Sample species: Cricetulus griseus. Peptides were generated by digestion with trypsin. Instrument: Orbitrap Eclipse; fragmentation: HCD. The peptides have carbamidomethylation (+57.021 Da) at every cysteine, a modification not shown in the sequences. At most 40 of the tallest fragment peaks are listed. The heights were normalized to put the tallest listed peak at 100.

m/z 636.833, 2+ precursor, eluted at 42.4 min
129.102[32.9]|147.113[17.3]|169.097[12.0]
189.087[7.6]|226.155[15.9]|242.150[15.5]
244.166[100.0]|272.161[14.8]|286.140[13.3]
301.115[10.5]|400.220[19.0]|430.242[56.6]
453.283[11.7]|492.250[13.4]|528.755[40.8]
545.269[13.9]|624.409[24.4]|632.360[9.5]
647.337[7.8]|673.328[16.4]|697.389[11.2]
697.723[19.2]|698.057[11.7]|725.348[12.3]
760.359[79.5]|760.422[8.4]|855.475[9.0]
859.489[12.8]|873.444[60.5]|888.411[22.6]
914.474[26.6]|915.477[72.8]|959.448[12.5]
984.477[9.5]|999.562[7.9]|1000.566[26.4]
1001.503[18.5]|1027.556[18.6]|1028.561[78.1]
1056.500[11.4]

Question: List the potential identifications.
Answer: TGLQLSQDPTGR - 0.99

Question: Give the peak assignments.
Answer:
430.242 y4+
545.269 y5+
673.328 y6+
760.359 y7+
873.444 y8+
1001.503 y9+
272.161 b3+
400.220 b4+
984.477 y9-NH3+
492.250 y9-H2O++
244.166 a3+
242.150 int(LQ)
Probably co-isolated: DTPAYSQDTFK/2 at m/z 636.79, with y1+ 147.113, y6+ 725.348, y7+ 888.411, y8+ 959.448, y9+ 1056.500